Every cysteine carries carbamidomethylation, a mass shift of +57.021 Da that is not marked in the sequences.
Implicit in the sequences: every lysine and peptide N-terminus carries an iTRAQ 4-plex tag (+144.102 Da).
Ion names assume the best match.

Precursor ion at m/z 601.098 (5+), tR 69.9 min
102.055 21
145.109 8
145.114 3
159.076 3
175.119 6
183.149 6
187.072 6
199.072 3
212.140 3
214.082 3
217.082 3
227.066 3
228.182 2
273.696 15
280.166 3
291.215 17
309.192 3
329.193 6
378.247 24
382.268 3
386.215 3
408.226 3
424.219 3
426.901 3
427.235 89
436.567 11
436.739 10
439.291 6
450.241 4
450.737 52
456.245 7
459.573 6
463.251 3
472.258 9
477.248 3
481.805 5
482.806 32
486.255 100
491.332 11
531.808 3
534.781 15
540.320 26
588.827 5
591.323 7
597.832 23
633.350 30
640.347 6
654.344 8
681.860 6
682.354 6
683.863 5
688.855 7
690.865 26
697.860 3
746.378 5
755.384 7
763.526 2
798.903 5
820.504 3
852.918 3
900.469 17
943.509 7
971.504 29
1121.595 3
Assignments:
291.22	y1
378.25	y2
491.33	y3
763.53	y4
382.27	y4++
439.29	y5++
482.81	y6++
540.32	y7++
597.83	y8++
633.35	y9++
690.87	y10++
755.38	y11++
798.90	y12++
386.22	b6++
900.47	b7
450.74	b7++
971.50	b8
486.26	b8++
534.78	b9++
591.32	b10++
531.81	y7-NH3++
588.83	y8-H2O++
681.86	y10-H2O++
682.35	y10-NH3++
746.38	y11-H2O++
477.25	b8-H2O++
654.34	b12-H3PO4++
697.86	b13-H3PO4++
943.51	a8
159.08	int(DA-CO)
187.07	int(DA)
199.07	int(SE-H2O)
217.08	int(SE)
102.06	immonium E
145.11	tag ion
Putative IDs:
  TARPNSEAPLS[Phospho]GSEDADDSNKLSK | fairly high
  TARPNSEAPLSGS[Phospho]EDADDSNKLSK | very low
Formula: C112[13C]9H202N34[15N]3O49P
Calculated monoisotopic mass: 3000.4403 Da
Matched intensity: 69%
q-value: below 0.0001
From protein: Eukaryotic translation initiation factor 5B (Eif5b, Q05D44)
Protein's organism: Mus musculus

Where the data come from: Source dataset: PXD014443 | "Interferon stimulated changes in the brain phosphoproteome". The sample was taken from Mus musculus. Sample details: material: primary astrocytes; extract: singly phosphorylated peptides; fraction: 2. Digestion was done with trypsin. The experiment used Q Exactive as its mass spectrometer.